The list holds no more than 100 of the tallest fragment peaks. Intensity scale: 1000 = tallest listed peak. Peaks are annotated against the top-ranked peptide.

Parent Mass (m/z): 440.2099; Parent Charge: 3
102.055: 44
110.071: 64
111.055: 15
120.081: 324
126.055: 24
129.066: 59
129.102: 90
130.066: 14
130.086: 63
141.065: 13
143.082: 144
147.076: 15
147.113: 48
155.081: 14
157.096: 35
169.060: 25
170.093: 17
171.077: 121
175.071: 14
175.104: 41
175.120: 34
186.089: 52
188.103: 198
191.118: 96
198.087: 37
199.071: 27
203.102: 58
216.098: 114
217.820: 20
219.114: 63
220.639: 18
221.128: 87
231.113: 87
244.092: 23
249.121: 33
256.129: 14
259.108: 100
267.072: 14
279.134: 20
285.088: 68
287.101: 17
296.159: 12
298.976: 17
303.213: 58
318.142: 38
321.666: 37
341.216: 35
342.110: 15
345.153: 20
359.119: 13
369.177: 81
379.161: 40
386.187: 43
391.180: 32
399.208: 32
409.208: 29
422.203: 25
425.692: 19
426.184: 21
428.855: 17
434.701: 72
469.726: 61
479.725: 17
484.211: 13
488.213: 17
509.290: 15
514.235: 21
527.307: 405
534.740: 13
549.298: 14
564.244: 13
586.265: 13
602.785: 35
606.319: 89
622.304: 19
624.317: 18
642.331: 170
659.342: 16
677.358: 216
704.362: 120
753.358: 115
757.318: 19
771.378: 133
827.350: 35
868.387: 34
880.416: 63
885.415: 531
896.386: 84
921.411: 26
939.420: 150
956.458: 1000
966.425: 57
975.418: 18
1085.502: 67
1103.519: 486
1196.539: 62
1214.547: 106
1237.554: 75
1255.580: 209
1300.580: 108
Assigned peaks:
- 102.06: E immonium
- 110.07: H immonium
- 120.08: F immonium
- 129.10: y1-H2O
- 130.09: y1-NH3
- 147.11: y1
- 186.09: int. AN
- 188.10: a2
- 191.12: int. FA-CO
- 198.09: b2-H2O
- 199.07: b2-NH3
- 216.10: b2
- 219.11: int. FA
- 220.64: y3^2
- 221.13: int. TF-CO
- 231.11: int. TF-H2O
- 244.09: int. NE
- 249.12: int. TF
- 303.21: y2
- 321.67: y5^2
- 345.15: b3-H2O
- 359.12: int. NED
- 386.19: y6^2
- 434.70: y7-NH3^2
- 469.73: y8-H2O^2
- 509.29: y4-H2O
- 527.31: y4
- 602.79: y10^2
- 624.32: y5-H2O
- 642.33: y5
- 753.36: y6-H2O
- 771.38: y6
- 868.39: y7-NH3
- 885.42: y7
- 939.42: y8-NH3
- 956.46: y8
- 1085.50: y9-H2O
- 1103.52: y9
Proposed sequence: NTFANEDSHRK
Match confidence: very strong, 99%
Runners-up: none
Mods: none; Formula: C54H83N19O20; Monoisotopic mass: 1317.6062 Da; Mass error: +1.3 ppm; Bond coverage: 10 of 10; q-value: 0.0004; Residues whose order the peaks leave open: none

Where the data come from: The sample derives from Homo sapiens. Experimental condition: extract: MHC class I immunoprecipitated peptides. No protease was added before measurement. Acquisition instrument: orbitrap.